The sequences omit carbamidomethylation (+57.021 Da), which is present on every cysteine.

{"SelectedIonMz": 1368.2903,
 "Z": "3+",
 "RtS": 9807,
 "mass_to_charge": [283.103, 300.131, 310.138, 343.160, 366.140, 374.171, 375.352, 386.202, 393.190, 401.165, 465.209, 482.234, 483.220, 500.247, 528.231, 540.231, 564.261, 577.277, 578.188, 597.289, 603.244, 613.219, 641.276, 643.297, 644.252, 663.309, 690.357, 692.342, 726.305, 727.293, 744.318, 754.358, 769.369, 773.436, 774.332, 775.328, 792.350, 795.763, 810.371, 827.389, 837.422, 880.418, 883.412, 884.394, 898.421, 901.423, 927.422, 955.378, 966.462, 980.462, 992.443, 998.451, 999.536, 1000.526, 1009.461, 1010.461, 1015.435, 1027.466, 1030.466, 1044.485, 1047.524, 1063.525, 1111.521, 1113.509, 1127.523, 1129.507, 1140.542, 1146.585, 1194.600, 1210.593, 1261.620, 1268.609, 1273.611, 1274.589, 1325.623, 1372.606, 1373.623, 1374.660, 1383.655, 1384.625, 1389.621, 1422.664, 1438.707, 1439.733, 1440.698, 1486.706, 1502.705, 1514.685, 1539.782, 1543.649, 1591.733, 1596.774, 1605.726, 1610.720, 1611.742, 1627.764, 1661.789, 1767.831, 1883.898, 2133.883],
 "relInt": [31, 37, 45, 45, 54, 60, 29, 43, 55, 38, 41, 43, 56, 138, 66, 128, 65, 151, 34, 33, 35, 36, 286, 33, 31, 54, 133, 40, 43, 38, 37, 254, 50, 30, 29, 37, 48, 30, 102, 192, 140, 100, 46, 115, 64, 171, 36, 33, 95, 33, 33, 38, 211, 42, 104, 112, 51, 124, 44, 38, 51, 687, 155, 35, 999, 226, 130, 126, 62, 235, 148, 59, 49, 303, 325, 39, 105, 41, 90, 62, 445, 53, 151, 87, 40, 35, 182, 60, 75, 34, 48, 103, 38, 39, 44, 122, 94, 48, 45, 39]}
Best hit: SLGQNPTEAELQGM[Oxidation]VNEIDKDGNGTVDFPEFLTM[Oxidation]MSR
Assignment confidence: 0.90
Also possible: SLGQNPTEAELQGM[Oxidation]VNEIDKDGNGTVDFPEFLTMM[Oxidation]SR (0.05)
Mods: oxidation on M14 and oxidation on M34; Chemical formula: C172H272N46O64S3; Calculated monoisotopic mass: 4101.8606 Da; Mass error: -2.8 ppm; Explained intensity: 62%; Bond coverage: 18 of 36; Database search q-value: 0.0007; Precursor neutral mass: 4101.849 Da
Interpreted peaks for the first candidate: 300.131 is GQN internal | 343.160 is VNE internal | 374.171 is FPE internal | 386.202 is b(4) | 393.190 is y(3) | 482.234 is b(5)-H2O | 483.220 is b(5)-NH3 | 500.247 is b(5) | 528.231 is PTEAE internal | 540.231 is y(4) | 564.261 is y(9)²⁺ | 577.277 is y(5)-CH4SO | 597.289 is b(6) | 641.276 is y(5) | 690.357 is y(6)-CH4SO | 754.358 is y(6) | 810.371 is b(8)-NH3 | 827.389 is b(8) | 837.422 is y(7)-CH4SO | 880.418 is b(9)-H2O | 883.412 is y(7)-H2O | 884.394 is y(7)-NH3 | 898.421 is b(9) | 901.423 is y(7) | 966.462 is y(8)-CH4SO | 1009.461 is b(10)-H2O | 1010.461 is b(10)-H2O iso1 | 1027.466 is b(10) | 1030.466 is y(8) | 1063.525 is y(9)-CH4SO | 1127.523 is y(9) | 1140.542 is b(11) | 1210.593 is y(10)-CH4SO | 1268.609 is b(12) | 1274.589 is y(10) | 1325.623 is b(13) | 1372.606 is y(11)-NH3 | 1389.621 is y(11)

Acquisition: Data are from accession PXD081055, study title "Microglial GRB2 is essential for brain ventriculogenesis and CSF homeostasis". This one is from Mus musculus. Enzymatic digestion was performed using trypsin. For these measurements the instrument was Q Exactive Plus and fragmentation was done by HCD.